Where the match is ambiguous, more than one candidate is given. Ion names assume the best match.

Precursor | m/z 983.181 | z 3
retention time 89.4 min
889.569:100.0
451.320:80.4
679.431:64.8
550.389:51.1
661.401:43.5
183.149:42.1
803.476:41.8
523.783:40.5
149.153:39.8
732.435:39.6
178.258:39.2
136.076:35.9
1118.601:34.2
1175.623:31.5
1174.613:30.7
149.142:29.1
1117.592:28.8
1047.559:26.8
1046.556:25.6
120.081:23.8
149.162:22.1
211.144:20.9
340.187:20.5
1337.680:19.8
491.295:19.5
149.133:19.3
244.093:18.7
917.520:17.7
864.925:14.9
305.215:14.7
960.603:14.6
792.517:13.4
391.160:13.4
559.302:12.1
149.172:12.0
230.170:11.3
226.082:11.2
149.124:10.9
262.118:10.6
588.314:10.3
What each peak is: [(451.320, "y1"), (550.389, "y2"), (679.431, "y3"), (792.517, "y4"), (889.569, "y5"), (960.603, "y6"), (491.295, "b1"), (661.401, "b2"), (732.435, "b3"), (803.476, "b4"), (917.520, "b5"), (1046.556, "b6"), (523.783, "b6²⁺"), (1117.592, "b7"), (559.302, "b7²⁺"), (1174.613, "b8"), (1337.680, "b9"), (183.149, "int. PI-CO"), (211.144, "int. PI"), (226.082, "int. NE-H2O"), (244.093, "int. NE"), (262.118, "int. FN"), (340.187, "int. PIE"), (391.160, "int. FNE"), (120.081, "immonium F"), (136.076, "immonium Y"), (305.215, "cleaved tag"), (1047.559, "b6 iso1"), (1118.601, "b7 iso1"), (1175.623, "b8 iso1")]
Sequence: [TMTpro]-WK[Acetyl]AANEAGYFNEEMAPIEVK[TMTpro]
ID confidence: high, 90%
Modified residues: a TMTpro tag on the N-terminus, acetylation on K2 and a TMTpro tag on K20; Formula: C122[13C]14H205N27[15N]4O39S; Intensity explained: 82%; Taxon: Mus musculus; Precursor neutral mass: 2946.521 Da; Order taken from the database: F10-M14

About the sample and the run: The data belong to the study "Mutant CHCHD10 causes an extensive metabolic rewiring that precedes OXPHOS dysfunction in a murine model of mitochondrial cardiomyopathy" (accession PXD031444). Biological source: Mus musculus. Sample details: material: heart. Proteins were cut into peptides with trypsin. The fragmentation method was HCD, and the measurements were made on Orbitrap Fusion Lumos.